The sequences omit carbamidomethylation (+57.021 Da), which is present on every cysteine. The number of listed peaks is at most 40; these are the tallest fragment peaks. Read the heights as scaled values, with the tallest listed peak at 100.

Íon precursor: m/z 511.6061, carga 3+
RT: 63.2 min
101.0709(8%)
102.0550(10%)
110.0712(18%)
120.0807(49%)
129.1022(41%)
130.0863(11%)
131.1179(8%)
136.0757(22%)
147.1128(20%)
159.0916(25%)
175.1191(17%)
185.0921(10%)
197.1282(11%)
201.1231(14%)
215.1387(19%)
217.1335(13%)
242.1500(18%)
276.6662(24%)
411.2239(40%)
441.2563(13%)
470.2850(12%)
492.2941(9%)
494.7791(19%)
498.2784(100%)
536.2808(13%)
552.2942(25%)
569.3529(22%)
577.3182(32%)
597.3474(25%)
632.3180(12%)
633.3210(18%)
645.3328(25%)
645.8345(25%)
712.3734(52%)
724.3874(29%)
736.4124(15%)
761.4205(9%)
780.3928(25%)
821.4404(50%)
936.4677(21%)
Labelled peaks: 147.1128: y1; 577.3182: y5; 724.3874: y6; 821.4404: y7; 411.2239: y7²⁺; 936.4677: y8; 632.3180: y12²⁺; 441.2563: b4; 498.2784: b5; 597.3474: b6; 712.3734: b7; 129.1022: y1-H2O; 130.0863: y1-NH3; 470.2850: a5; 569.3529: a6; 197.1282: TI-H2O internal; 215.1387: TI internal; 102.0550: Imm-E; 120.0807: Imm-F
Candidate sequences:
1. RLGNGVDPFSTIEK (99%)
Chemical formula: C67H109N19O22
Calculated mass: 1531.7995 Da
Explained intensity: 61%
Backbone bonds with an ion: 8 of 13
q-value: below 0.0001
Taxon: Bacteroides intestinalis
Precursor neutral mass: 1531.796 Da

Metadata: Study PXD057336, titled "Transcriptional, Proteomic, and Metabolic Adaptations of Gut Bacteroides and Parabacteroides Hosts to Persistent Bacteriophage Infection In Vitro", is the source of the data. For digestion, trypsin was used. Fragment spectra were generated by HCD and measured on Orbitrap Exploris 480.